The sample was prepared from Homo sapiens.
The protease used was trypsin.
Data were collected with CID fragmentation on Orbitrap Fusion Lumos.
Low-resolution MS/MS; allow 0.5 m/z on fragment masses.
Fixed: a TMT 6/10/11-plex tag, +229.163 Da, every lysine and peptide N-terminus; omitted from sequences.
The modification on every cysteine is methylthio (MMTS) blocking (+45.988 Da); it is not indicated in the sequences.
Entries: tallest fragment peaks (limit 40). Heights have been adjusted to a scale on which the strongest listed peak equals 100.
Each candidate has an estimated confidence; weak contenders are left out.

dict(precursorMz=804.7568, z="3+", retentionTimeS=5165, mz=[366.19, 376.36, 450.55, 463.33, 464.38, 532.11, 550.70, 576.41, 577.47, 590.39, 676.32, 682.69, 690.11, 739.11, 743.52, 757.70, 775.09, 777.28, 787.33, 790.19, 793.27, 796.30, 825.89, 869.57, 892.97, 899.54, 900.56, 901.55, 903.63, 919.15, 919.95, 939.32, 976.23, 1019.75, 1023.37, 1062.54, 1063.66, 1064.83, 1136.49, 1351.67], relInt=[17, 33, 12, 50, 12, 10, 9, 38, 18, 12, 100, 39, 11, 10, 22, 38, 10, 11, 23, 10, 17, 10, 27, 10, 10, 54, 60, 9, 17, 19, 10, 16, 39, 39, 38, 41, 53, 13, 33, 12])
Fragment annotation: 676.32 y10++; 899.54 b7+; 463.33 y2+; 1062.54 b8+; 576.41 y3+; 757.70 y11++; 376.36 y1+; 743.52 b5+; 919.15 b15++; 577.47 y3+ isotope; 939.32 y6+; 450.55 b7++; 464.38 y2+ isotope; 869.57 b14++; 532.11 b8++
Best hit: AESLIGVYPEQGDCVISK
Est. probability: 90%
Runners-up: none
Modifications: only the fixed ones; Monoisotopic mass: 2411.2482 Da; Precursor mass error: +0.1 ppm; Bond coverage: 8 of 17; From protein: Structural maintenance of chromosomes protein 1A (SMC1A, Q14683); Residues: 1197-1214; Precursor neutral mass: 2411.249 Da